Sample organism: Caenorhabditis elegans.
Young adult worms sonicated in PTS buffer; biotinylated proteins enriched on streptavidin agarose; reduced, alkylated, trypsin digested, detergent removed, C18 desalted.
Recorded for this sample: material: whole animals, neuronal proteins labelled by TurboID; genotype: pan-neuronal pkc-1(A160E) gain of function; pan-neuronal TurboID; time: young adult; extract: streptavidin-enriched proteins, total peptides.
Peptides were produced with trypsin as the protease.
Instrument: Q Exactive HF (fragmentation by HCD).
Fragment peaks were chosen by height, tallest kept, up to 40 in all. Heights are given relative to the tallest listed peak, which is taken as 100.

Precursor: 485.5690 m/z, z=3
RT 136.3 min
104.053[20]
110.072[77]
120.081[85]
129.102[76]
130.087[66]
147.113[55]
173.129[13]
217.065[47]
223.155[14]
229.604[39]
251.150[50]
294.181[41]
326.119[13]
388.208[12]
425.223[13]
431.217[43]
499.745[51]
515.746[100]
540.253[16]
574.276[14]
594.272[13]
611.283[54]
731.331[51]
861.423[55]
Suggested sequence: C(pyrocam)TVLHHIADMFK, probability 0.70
Identified fragments:
104.053[20] [imm. M]
110.072[77] [imm. H]
120.081[85] [imm. F]
129.102[76] [y1-H2O]
130.087[66] [y1-NH3]
147.113[55] [y1]
173.129[13] [none]
217.065[47] [a2]
223.155[14] [internal LH-CO]
229.604[39] [none]
251.150[50] [internal LH]
294.181[41] [y2]
326.119[13] [b3-H2O]
388.208[12] [internal LHH]
425.223[13] [y3]
431.217[43] [y7++]
499.745[51] [y8++]
515.746[100] [b9++]
540.253[16] [y4]
574.276[14] [none]
594.272[13] [b5]
611.283[54] [y5]
731.331[51] [b6]
861.423[55] [y7]